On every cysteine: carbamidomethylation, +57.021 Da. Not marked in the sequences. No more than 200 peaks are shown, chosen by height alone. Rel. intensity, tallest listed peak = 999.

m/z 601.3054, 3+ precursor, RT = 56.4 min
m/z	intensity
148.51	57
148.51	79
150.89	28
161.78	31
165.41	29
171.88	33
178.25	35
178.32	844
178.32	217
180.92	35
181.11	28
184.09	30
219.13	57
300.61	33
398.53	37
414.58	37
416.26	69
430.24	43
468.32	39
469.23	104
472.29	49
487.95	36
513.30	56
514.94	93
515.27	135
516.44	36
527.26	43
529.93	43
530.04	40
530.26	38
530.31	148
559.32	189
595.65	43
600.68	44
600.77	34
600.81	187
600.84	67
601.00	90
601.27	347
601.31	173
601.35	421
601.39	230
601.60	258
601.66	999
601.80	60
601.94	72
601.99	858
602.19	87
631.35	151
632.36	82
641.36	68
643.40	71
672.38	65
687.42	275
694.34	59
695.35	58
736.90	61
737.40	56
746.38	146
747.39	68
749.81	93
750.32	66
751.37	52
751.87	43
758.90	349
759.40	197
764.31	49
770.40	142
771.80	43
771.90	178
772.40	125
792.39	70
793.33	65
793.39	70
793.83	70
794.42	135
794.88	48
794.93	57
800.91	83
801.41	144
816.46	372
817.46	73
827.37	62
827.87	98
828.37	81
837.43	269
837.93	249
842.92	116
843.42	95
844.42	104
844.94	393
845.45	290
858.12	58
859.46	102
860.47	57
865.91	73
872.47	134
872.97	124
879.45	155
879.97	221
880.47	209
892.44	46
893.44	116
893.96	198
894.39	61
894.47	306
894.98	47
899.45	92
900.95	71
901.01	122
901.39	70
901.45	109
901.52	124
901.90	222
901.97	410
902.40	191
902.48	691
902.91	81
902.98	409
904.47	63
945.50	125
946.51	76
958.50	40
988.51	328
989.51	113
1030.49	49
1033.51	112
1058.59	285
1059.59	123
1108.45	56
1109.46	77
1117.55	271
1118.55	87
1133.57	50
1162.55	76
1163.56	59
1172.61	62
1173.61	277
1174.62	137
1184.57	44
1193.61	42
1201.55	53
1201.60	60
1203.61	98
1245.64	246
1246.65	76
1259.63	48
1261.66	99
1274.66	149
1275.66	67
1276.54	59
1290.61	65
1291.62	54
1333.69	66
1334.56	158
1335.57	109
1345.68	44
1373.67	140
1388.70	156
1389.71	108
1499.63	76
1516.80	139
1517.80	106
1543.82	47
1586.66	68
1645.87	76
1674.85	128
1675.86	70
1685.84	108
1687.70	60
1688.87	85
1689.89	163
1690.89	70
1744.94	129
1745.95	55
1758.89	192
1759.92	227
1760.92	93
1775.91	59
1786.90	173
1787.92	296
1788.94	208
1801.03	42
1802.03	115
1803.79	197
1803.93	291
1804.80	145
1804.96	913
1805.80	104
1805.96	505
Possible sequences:
1) TLPPSQEEMTKNQVSL	0.90
Formula: C76H128N20O28S; Calculated mass: 1800.8928 Da; Precursor error: +0.9 ppm; Explained intensity: 9%; Backbone bonds with an ion: 13 of 15; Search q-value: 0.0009; From protein: Immunoglobulin heavy constant gamma 4 (IGHG4, P01861); Protein positions: 230-245; Residues the ladder does not order: P3-S5
Fragment matches:
219.13 → y2
430.24 → z4
513.30 → c5
529.93 → y14^3
530.26 → y14^3 iso1
601.31 → precursor^3
641.36 → c6
672.38 → z6
751.37 → c13^2
751.87 → c13^2 iso1
770.40 → c7
792.39 → b14^2
800.91 → c14^2
801.41 → c14^2 iso1
842.92 → z15^2
843.42 → z15^2 iso1
844.42 → c15^2
901.45 → precursor^2
904.47 → z8
1030.49 → c9
1033.51 → z9
1162.55 → z10
1163.56 → z10+1
1259.63 → c11
1290.61 → z11
1291.62 → z11+1
1373.67 → c12
1685.84 → z15+1

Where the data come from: Sample from Homo sapiens. enzyme=chymotrypsin. For these spectra the fragmentation method was EThcD.